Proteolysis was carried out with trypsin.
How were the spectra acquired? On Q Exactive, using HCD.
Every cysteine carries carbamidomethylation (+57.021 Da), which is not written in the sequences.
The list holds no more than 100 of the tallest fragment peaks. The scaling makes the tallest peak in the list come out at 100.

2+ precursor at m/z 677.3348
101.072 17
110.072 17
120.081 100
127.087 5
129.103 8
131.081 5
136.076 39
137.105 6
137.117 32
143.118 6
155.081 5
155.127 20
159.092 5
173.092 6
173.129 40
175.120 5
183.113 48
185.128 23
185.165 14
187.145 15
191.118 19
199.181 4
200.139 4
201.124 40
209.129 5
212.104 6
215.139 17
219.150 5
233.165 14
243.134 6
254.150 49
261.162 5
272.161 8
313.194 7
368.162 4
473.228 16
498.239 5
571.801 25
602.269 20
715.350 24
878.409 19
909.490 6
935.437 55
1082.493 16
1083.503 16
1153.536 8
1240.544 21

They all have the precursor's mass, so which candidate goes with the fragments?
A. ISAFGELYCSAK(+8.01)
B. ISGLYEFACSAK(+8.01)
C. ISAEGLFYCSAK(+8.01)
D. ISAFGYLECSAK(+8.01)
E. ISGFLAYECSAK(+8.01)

D: ISAFGYLECSAK(+8.01).

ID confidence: 99%
Fragment ions:
120.081  imm. F
136.076  imm. Y
137.117  y1-H2O
155.127  y1
173.129  a2
183.113  b2-H2O
201.124  b2
215.139  int. LE-CO
243.134  int. LE
254.150  b3-H2O
272.161  b3
313.194  y3
368.162  int. FGY
473.228  y4
602.269  y5
715.350  y6
878.409  y7
935.437  y8
1082.493  y9
1083.503  y9 iso1
1153.536  y10